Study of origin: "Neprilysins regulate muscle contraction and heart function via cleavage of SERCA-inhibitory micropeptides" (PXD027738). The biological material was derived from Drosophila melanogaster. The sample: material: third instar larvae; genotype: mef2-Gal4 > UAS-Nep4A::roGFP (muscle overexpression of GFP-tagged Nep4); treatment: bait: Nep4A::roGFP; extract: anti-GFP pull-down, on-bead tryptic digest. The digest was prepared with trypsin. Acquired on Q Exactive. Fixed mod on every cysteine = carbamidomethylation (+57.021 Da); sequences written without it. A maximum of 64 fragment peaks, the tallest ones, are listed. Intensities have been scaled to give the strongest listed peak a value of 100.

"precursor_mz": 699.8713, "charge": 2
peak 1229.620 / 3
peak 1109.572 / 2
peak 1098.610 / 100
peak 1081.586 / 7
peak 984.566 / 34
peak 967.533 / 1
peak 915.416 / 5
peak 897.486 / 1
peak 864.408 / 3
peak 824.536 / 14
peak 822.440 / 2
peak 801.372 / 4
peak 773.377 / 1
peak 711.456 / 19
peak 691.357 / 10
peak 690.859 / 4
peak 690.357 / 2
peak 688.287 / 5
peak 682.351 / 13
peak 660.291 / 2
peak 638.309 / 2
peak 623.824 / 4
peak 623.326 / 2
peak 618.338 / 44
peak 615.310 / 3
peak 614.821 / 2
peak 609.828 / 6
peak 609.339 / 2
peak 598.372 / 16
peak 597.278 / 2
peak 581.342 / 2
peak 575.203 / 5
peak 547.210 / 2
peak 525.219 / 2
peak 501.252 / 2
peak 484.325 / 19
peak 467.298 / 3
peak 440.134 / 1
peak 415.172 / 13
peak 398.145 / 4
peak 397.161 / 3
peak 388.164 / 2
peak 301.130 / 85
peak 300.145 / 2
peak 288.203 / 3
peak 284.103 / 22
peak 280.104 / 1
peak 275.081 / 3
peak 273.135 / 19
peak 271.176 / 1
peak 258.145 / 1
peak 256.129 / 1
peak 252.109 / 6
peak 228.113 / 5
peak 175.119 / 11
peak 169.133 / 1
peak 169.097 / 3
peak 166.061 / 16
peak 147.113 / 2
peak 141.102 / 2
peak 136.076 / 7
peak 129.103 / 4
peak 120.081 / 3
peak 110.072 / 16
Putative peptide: YHNCLLNPVLR
ID confidence: secure, 99%
Modified residues: only the fixed ones
Elemental formula: C62H99N19O16S
Calculated mass: 1397.7238 Da
Matched intensity: 81%
Bond coverage: 9 of 10
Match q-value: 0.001
Precursor neutral mass: 1397.728 Da
What each peak is: y1 = 175.119 | y2 = 288.203 | y4 = 484.325 | y5 = 598.372 | y6 = 711.456 | y7 = 824.536 | y8 = 984.566 | y9 = 1098.610 | y10 2+ = 618.338 | b2 = 301.130 | b3 = 415.172 | b4 = 575.203 | b5 = 688.287 | b6 = 801.372 | b7 = 915.416 | y2-NH3 = 271.176 | y4-NH3 = 467.298 | y5-NH3 = 581.342 | y8-NH3 = 967.533 | y9-NH3 = 1081.586 | y10-NH3 2+ = 609.828 | b3-H2O = 397.161 | b3-NH3 = 398.145 | a2 = 273.135 | a4 = 547.210 | a5 = 660.291 | a6 = 773.377 | p-H2O 2+ = 690.859 | p-NH3 2+ = 691.357 | internal-HN = 252.109 | internal-NC = 275.081 | internal-NCL = 388.164 | internal-NCLL = 501.252 | imm. H = 110.072 | imm. Y = 136.076